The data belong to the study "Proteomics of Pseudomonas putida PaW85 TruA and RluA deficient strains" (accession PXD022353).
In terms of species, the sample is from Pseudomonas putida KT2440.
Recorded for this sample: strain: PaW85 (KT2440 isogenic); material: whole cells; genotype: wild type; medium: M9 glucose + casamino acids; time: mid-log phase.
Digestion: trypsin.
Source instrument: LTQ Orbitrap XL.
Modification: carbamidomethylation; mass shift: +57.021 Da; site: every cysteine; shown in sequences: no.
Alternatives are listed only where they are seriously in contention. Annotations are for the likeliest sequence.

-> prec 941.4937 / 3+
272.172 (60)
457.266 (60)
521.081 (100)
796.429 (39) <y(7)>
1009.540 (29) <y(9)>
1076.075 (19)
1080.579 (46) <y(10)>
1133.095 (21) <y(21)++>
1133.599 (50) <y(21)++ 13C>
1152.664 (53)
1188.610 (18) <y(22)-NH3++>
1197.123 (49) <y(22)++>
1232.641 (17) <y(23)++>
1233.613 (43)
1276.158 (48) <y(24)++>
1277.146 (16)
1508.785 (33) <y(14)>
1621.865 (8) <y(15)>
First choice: TGLSAQDTNLTVISNNLANVSTTGFKR
Chance of being right: 0.90
Lower-ranked matches: none close
Chemical formula: C119H200N36O43 | Calculated mass: 2821.4570 Da | Share of listed intensity explained: 51% | Cleavages seen: 9 of 26 | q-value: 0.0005 | Protein: Flagellar basal-body rod protein FlgG (flgG, Q88ER8) | Neutral mass: 2821.459 Da